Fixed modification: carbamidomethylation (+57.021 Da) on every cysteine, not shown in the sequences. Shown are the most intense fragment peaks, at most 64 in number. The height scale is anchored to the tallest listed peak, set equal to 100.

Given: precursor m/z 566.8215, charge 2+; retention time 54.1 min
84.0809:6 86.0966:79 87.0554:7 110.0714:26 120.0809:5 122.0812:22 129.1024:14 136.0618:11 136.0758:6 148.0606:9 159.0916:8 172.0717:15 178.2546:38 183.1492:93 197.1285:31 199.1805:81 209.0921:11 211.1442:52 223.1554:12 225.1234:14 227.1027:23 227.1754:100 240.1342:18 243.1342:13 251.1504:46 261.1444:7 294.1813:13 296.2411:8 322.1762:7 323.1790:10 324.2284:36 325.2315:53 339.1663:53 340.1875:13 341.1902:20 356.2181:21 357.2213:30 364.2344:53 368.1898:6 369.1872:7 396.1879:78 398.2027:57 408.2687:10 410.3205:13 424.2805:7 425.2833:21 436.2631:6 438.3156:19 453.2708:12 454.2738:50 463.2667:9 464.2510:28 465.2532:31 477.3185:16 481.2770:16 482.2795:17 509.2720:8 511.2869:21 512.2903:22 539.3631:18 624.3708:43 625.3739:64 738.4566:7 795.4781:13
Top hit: [-17.0265]-QLNGILLHLE
Assignment confidence: 0.99
Other possibilities: none in contention
Elemental formula: C52H85N13O15; Calculated mass: 1131.6288 Da; Mass error: -0.3 ppm; Share of listed intensity explained: 32%; Bonds covered: 8 of 9; Organism: Homo sapiens
Peak assignments:
84.0809 6 unassigned
86.0966 79 imm L/I
87.0554 7 imm N
110.0714 26 imm H
120.0809 5 unassigned
122.0812 22 unassigned
129.1024 14 unassigned
136.0618 11 unassigned
136.0758 6 unassigned
148.0606 9 y_1
159.0916 8 unassigned
172.0717 15 unassigned
178.2546 38 unassigned
183.1492 93 unassigned
197.1285 31 a_2
199.1805 81 unassigned
209.0921 11 unassigned
211.1442 52 unassigned
223.1554 12 unassigned
225.1234 14 b_2
227.1027 23 unassigned
227.1754 100 unassigned
240.1342 18 unassigned
243.1342 13 y_2-H2O
251.1504 46 unassigned
261.1444 7 y_2
294.1813 13 unassigned
296.2411 8 unassigned
322.1762 7 unassigned
323.1790 10 unassigned
324.2284 36 unassigned
325.2315 53 unassigned
339.1663 53 b_3
340.1875 13 unassigned
341.1902 20 unassigned
356.2181 21 unassigned
357.2213 30 unassigned
364.2344 53 int LLH
368.1898 6 a_4
369.1872 7 unassigned
396.1879 78 b_4
398.2027 57 y_3
408.2687 10 unassigned
410.3205 13 unassigned
424.2805 7 unassigned
425.2833 21 unassigned
436.2631 6 unassigned
438.3156 19 unassigned
453.2708 12 unassigned
454.2738 50 unassigned
463.2667 9 unassigned
464.2510 28 unassigned
465.2532 31 unassigned
477.3185 16 int ILLH
481.2770 16 a_5
482.2795 17 unassigned
509.2720 8 b_5
511.2869 21 y_4
512.2903 22 unassigned
539.3631 18 unassigned
624.3708 43 y_5
625.3739 64 unassigned
738.4566 7 unassigned
795.4781 13 unassigned

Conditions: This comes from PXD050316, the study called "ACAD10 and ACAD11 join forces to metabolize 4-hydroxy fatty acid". The specimen is from Homo sapiens. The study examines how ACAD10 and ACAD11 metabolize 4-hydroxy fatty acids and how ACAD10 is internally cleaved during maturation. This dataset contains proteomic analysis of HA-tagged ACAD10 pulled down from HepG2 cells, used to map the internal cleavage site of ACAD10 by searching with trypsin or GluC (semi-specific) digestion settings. Sample conditions: material: cell lysate affinity pull-down; extract: anti-HA pull-down. Digestion protease: Glu-C. MS instrument: Orbitrap Fusion Lumos | fragmentation: HCD.